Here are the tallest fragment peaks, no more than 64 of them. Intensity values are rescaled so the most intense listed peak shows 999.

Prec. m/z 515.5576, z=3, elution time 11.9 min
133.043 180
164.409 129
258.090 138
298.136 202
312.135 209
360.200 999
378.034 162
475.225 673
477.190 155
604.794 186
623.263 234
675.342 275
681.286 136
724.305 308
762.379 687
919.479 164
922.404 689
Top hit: PC[Carbamidomethyl]DLHC[Carbamidomethyl]STVDGQR, probability 99%
Calculated monoisotopic mass: 1543.6508 Da
Intensity explained: 82%
Bond coverage: 7 of 12
Protein: ADAMTS-like protein 2 (Adamtsl2, Q7TSK7)
Residues: 147-159
Species: Mus musculus
Observed mass: 1543.651 Da
Order not fixed by the main ion series: D3-H5, T8-V9, G11-R13
Ion assignments:
- y3, 360.200
- y8, 922.404
- y7, 762.379
- y4, 475.225
- y12^2, 724.305
- y6, 675.342
- b5, 623.263
- b5^2, 312.135
- imm(C(cam)), 133.043
- b8-18^2, 477.190
- b2, 258.090

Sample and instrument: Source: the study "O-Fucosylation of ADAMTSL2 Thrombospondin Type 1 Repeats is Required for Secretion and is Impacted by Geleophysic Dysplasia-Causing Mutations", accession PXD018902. Organism(s): Mus musculus. The sample: strain: HEK293T (expression host); material: purified recombinant ADAMTSL2-Myc-6xHis protein. The proteins underwent trypsin digestion. Spectra were recorded on Q Exactive using HCD fragmentation.